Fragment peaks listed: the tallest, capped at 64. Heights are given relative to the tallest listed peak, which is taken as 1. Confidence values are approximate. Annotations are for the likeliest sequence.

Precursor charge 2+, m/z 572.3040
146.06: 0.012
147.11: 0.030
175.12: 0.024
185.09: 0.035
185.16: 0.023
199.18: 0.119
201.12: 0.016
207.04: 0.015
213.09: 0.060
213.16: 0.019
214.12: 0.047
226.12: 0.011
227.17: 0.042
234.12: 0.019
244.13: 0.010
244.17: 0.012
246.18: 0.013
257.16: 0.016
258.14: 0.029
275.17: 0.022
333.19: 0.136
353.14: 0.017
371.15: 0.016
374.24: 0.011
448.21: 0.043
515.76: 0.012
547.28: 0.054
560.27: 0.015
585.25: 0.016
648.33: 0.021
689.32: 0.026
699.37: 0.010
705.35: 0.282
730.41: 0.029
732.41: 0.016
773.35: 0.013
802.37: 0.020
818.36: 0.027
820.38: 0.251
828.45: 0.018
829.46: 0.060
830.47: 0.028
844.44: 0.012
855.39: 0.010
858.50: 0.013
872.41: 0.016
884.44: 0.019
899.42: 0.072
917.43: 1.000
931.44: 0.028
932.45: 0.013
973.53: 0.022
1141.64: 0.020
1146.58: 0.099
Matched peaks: {"y1": 175.12, "y3": 333.19, "y4": 448.21, "y5": 547.28, "y6": 648.33, "y7": 705.35, "y8": 820.38, "y9": 917.43, "y10^2": 515.76, "b2": 227.17, "y8-H2O": 802.37, "y9-H2O": 899.42, "a2": 199.18, "PD-CO internal": 185.09, "TV internal": 201.12, "PD internal": 213.09, "GTV internal": 258.14, "PDGT internal": 371.15, "PDGTVD internal": 585.25}
Likeliest peptide: ILPDGTVDGTR
P(correct): 99%
Mods: none
Error: +0.3 ppm
Explained intensity: 75%
Cleavages seen: 9 of 10
Protein: Fibroblast growth factor 1 (FGF1, P05230)
Location: 40-50
Observed mass: 1142.593 Da
Residues the ladder does not order: G9-T10

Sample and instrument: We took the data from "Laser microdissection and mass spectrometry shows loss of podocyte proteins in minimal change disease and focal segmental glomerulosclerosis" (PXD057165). Taxonomy: Homo sapiens. The sample: material: kidney glomeruli (laser-microdissected, FFPE biopsy); clinical group: control (time zero kidney transplant). For digestion, trypsin was used. Recorded on Q Exactive.